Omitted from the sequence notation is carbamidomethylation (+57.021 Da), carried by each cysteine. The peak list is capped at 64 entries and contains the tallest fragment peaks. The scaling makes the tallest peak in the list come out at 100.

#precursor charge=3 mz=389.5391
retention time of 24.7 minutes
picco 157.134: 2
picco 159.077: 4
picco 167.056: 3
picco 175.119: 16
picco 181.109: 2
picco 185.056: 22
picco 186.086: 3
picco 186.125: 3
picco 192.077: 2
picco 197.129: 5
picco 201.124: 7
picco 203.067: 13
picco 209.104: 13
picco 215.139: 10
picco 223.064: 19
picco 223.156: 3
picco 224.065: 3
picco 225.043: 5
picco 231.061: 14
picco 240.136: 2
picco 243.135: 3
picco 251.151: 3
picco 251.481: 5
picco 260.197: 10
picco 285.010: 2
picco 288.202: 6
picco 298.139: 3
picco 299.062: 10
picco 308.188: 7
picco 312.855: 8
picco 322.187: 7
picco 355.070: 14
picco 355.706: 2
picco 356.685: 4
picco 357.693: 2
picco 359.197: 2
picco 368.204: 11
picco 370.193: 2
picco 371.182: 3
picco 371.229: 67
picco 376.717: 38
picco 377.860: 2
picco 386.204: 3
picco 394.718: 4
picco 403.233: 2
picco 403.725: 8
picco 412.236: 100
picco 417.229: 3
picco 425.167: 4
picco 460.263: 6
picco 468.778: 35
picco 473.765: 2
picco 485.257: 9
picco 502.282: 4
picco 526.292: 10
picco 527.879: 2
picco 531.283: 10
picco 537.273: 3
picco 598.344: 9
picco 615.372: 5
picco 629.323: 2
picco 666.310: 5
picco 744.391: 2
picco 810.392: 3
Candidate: DDIAHLGNRR
Reliability: very high, 99%
Modifications: none
Theoretical neutral mass: 1165.5952 Da
Bonds covered: 7 of 9
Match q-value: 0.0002
Organism: Aquifex aeolicus
Order not fixed by the main ion series: G7-R9
Fragment ions:
* 412.236 = y7++
* 376.717 = y6++
* 468.778 = y8++
* 175.119 = y1
* 231.061 = b2
* 209.104 = int(AH)
* 203.067 = a2
* 368.204 = y6-NH3++
* 526.292 = y9++
* 598.344 = y5-NH3
* 485.257 = y4-NH3
* 403.725 = y7-NH3++
* 312.855 = y8+++
* 308.188 = y5++
* 322.187 = int(IAH)
* 460.263 = y8-NH3++
* 615.372 = y5
* 502.282 = y4
* 243.135 = y4-NH3++
* 223.156 = int(HL-CO)
* 251.151 = int(HL)
* 181.109 = int(AH-CO)

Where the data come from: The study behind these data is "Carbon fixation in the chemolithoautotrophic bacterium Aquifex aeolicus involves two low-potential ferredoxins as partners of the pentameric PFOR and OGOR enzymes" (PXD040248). Sample organism: Aquifex aeolicus. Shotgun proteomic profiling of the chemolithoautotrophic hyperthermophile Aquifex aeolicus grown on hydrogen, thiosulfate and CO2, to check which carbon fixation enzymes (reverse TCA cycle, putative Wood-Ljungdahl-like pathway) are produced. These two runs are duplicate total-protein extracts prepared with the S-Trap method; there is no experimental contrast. The sample: strain: VF5; material: cells; medium: SME mineral medium with H2/CO2 and thiosulfate; time: late exponential phase; extract: soluble fraction. The proteins were cleaved with trypsin. MS instrument: Q Exactive | fragmentation: HCD.